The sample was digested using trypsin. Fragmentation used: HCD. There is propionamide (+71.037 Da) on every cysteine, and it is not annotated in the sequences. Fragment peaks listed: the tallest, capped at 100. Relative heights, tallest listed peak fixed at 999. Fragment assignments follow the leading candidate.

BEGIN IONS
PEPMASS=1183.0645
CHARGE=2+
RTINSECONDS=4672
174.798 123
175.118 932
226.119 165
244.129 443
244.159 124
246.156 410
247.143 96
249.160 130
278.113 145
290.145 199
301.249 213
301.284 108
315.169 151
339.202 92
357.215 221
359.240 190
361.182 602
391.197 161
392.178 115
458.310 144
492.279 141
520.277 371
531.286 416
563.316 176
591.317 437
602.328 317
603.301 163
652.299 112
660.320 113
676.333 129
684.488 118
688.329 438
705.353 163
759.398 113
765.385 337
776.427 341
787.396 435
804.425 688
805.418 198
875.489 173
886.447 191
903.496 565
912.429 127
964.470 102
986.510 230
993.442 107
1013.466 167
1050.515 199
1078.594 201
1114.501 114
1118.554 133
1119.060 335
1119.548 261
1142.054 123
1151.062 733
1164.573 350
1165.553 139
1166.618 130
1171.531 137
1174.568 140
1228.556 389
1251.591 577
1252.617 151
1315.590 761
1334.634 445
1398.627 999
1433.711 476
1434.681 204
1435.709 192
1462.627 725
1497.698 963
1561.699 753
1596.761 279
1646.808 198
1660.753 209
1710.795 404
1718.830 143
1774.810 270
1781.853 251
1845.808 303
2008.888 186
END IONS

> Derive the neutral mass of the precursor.
The value is 2364.114 Da, the product of (m/z − 1.00728) and 2.

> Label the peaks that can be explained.
175.118 y1+ +R
290.145 y2+ +D
361.182 y3+ +A
531.286 y5+ +GI
602.328 y6+ +A
765.385 y7+ +Y
912.429 y8+ +M(ox)
1013.466 y9+ +T
1114.501 y10+ +T
1171.531 y11+ +G
1228.556 y12+ +G
1315.590 y13+ +S
1462.627 y14+ +M(ox)
1561.699 y15+ +V
1660.753 y16+ +V
1774.810 y17+ +N
2008.888 y19+ +YA
244.129 b2+ +KD
357.215 b3+ +L
520.277 b4+ +Y
591.317 b5+ +A
705.353 b6+ +N
804.425 b7+ +V
903.496 b8+ +V
1050.515 b9+ +M(ox)
1251.591 b12+ +SGG
1398.627 y14-CH4SO+
1497.698 y15-CH4SO+
1596.761 y16-CH4SO+
1781.853 y18-CH4SO+
226.119 b2-H2O+
339.202 b3-H2O+
688.329 b6-NH3+
787.396 b7-NH3+
1119.548 b10-H2O+
1334.634 b13-H2O+
1435.709 b14-H2O+
492.279 a4+
563.316 a5+
776.427 a7+
1151.062 prec-CH4SO++
1174.568 prec-NH3++
392.178 internal DLY

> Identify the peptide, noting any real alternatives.
KDLYANVVM(ox)SGGTTM(ox)YAGIADR
Estimated probability: 99%

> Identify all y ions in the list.
y1, y2, y3, y5, y6, y7, y8, y9, y10, y11, y12, y13, y14, y15, y16, y17 and y19.

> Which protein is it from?
Actin (PANT1444_LOCUS18605, A0A6T7U5C1, Phaeocystis antarctica), residues 292 to 313.

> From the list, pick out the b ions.
b2, b3, b4, b5, b6, b7, b8, b9 and b12.

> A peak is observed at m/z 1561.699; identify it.
Peak at m/z 1561.699, assigned y15+: the last 15 residues (VMSGGTTMYAGIADR), charge 1+.